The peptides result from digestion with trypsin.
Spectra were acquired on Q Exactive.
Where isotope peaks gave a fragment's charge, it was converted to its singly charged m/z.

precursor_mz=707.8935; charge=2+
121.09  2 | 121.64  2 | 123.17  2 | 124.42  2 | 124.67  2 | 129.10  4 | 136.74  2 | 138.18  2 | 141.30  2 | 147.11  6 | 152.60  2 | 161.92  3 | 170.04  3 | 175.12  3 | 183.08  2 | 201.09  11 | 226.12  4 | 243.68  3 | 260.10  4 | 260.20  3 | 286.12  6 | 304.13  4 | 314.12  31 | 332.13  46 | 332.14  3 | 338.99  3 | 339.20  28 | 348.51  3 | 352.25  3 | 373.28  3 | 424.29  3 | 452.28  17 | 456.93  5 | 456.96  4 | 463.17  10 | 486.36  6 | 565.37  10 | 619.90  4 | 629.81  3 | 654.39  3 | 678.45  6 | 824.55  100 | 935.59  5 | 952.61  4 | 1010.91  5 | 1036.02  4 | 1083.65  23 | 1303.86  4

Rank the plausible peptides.
(+42.01)-ASMMQPQIILLK
Estimated confidence: 0.99

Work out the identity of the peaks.
147.11  y1
260.20  y2
373.28  y3
486.36  y4
824.55  y7
952.61  y8
1083.65  y9
201.09  b2
332.13  b3
463.17  b4
129.10  y1-H2O
935.59  y8-NH3
183.08  b2-H2O
314.12  b3-H2O
304.13  a3
226.12  internal QP
260.10  internal MQ
339.20  internal PQI
452.28  internal PQII
565.37  internal PQIIL
678.45  internal PQIILL

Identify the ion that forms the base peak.
It is y7 at m/z 824.55: the last 7 residues (PQIILLK), charge 1+.

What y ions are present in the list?
y1, y2, y3, y4, y7, y8 and y9.

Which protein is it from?
T-complex protein 1 subunit eta (CCT7, Q9SF16), residues 2 to 13.